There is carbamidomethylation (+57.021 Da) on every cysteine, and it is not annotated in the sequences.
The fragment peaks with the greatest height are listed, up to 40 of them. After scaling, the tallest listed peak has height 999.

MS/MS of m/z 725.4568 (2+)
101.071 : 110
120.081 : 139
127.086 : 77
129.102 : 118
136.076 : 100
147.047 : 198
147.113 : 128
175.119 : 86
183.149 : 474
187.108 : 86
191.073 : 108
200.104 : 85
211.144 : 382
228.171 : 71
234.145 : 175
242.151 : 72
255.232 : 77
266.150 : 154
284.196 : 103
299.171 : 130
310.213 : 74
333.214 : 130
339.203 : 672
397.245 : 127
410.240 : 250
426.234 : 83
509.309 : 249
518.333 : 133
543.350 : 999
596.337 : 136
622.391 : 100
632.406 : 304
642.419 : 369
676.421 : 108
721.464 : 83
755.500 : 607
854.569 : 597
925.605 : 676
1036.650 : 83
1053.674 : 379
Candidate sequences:
* VSPLQAVIVPIVSK [high]
Monoisotopic mass: 1448.8967 Da
Matched intensity: 88%
Backbone bonds with an ion: 10 of 13
From protein: Glutamyl-prolyl tRNA synthetase (CAUS1442_LOCUS8080, A0A7R9ZN36)
Taxon: Craspedostauros australis
Residues the ladder does not order: V1-S2, P3-L4, P10-I11
Fragment ions: 101.071 -> Q immonium; 129.102 -> y1-H2O+; 147.113 -> y1+; 183.149 -> PL-CO internal; 187.108 -> b2+; 200.104 -> QA internal; 211.144 -> PL internal; 234.145 -> y2+; 242.151 -> LQ internal; 266.150 -> b3-H2O+; 284.196 -> AVI internal; 299.171 -> QAV internal; 310.213 -> IVP internal; 333.214 -> y3+; 339.203 -> PLQ internal; 397.245 -> b4+; 410.240 -> PLQA internal; 426.234 -> SPLQ internal; 509.309 -> PLQAV internal; 518.333 -> y10-H2O++; 543.350 -> y5+; 596.337 -> b6+; 622.391 -> PLQAVI internal; 632.406 -> y12++; 642.419 -> y6+; 755.500 -> y7+; 854.569 -> y8+; 925.605 -> y9+; 1036.650 -> y10-NH3+; 1053.674 -> y10+

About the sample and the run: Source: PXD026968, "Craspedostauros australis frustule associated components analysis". The sample was taken from Craspedostauros australis. The sample was digested using trypsin. Tandem mass spectra were obtained on Q Exactive HF.